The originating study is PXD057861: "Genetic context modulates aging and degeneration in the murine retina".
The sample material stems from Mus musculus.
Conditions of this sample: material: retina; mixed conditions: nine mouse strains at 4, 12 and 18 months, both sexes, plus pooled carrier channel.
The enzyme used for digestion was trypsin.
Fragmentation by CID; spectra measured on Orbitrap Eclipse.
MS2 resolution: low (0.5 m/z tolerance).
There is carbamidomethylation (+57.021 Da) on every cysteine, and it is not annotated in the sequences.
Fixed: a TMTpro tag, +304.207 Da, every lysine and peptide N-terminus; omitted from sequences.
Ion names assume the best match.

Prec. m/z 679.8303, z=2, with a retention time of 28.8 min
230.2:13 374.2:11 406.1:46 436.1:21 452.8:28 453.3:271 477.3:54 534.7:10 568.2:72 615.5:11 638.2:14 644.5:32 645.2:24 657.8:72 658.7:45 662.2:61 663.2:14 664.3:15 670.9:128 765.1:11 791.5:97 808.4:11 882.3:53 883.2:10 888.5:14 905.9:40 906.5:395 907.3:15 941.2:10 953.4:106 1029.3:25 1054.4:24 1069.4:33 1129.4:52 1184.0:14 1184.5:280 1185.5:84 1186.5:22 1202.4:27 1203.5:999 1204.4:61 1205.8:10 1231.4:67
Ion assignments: 406.1 b1, 436.1 y3-NH3, 453.3 y3, 568.2 y4, 644.5 b4-H2O, 645.2 b4-NH3, 662.2 b4, 663.2 b4 13C, 670.9 precursor-H2O++, 791.5 b5, 882.3 y7, 883.2 y7 13C, 906.5 b6, 907.3 b6 13C, 953.4 y8, 1069.4 b7, 1184.5 b8, 1185.5 b8 13C
Possible peptides: {"TAGQEDYDR": "confident"}
Modifications: only the fixed ones; Molecular formula: C50[13C]7H88N14[15N]2O22; Monoisotopic mass: 1357.6435 Da; Error: +1.9 ppm; Bonds covered: 7 of 8; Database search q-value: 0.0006; Measured neutral mass: 1357.646 Da; Order not shown by the fragments: G3-Q4